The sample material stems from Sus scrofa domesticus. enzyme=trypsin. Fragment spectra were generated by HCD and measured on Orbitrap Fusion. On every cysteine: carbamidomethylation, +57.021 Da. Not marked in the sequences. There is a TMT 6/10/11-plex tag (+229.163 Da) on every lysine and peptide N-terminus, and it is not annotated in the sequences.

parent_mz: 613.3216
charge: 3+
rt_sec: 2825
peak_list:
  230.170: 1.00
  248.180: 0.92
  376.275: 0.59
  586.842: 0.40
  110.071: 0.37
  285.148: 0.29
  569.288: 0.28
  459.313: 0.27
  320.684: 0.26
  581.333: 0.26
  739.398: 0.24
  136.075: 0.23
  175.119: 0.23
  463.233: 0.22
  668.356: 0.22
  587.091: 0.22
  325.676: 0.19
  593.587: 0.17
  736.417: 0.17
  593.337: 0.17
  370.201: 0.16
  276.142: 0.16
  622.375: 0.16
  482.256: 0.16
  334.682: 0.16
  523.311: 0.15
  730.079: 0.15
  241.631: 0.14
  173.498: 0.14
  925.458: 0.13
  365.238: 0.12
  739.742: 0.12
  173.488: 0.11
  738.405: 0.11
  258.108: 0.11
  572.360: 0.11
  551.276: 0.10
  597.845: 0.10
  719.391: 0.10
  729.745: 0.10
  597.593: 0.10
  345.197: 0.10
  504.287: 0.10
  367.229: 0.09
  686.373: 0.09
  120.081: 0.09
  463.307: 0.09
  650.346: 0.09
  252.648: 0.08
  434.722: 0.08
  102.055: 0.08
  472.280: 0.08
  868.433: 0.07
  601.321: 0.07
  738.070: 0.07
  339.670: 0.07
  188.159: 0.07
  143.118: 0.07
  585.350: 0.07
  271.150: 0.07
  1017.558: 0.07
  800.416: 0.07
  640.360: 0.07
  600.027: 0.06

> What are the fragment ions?
y1 +K: 376.28
y2 +M[Oxidation]: 523.31
y3 +Y: 686.37
y4 +N: 800.42
b1 +D: 345.20
b2 +H: 482.26
b2 2+: 241.63
b3 +S: 569.29
b3 2+: 285.15
b4 +V: 668.36
b4 2+: 334.68
b5 +A: 739.40
b5 2+: 370.20
b6 +E: 868.43
b6 2+: 434.72
b7 +G: 925.46
b7 2+: 463.23
y2-CH4SO: 459.31
y3-CH4SO: 622.38
y4-CH4SO: 736.42
b3-H2O: 551.28
b3-H2O 2+: 276.14
b4-H2O: 650.35
b4-H2O 2+: 325.68
a4: 640.36
internal-AEG: 258.11
imm E: 102.06
imm H: 110.07
imm Y: 136.08
cleaved tag: 230.17

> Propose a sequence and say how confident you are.
- DHSVAEGLNYM[Oxidation]K - near certain

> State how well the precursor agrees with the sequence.
The expected m/z is 613.3221, making the error -0.9 ppm.

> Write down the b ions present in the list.
b1, b2, b3, b4, b5, b6 and b7.